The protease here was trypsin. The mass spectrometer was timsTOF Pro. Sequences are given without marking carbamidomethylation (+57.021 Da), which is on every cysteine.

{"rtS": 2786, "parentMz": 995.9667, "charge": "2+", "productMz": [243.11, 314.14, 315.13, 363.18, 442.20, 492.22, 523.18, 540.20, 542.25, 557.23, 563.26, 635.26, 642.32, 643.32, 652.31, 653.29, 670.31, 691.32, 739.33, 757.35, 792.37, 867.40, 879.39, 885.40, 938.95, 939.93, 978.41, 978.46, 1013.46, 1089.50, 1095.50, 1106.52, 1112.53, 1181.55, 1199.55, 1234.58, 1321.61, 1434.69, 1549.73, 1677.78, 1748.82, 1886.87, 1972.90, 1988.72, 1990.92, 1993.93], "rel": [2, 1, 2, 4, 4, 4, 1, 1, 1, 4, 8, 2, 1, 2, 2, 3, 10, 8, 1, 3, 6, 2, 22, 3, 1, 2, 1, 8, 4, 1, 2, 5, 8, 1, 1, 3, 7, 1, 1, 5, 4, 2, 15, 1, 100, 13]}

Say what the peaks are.
- 363.18: y3
- 492.22: y4
- 563.26: y5
- 691.32: y6
- 792.37: y7
- 879.39: y8
- 978.46: y9
- 1106.52: y10
- 1234.58: y11
- 1321.61: y12
- 1434.69: y13
- 1549.73: y14
- 1677.78: y15
- 1748.82: y16
- 938.95: y17++
- 243.11: b2
- 314.14: b3
- 442.20: b4
- 557.23: b5
- 670.31: b6
- 757.35: b7
- 885.40: b8
- 1013.46: b9
- 1112.53: b10
- 1199.55: b11
- 1089.50: y10-NH3
- 540.20: b5-NH3
- 652.31: b6-H2O
- 653.29: b6-NH3
- 739.33: b7-H2O
- 867.40: b8-H2O
- 1095.50: b10-NH3
- 1181.55: b11-H2O
- 642.32: a6
- 1990.92: prec
- 315.13: AQD internal

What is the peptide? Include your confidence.
NQAQDLSQQVSTQAEGMR [confident, 99%]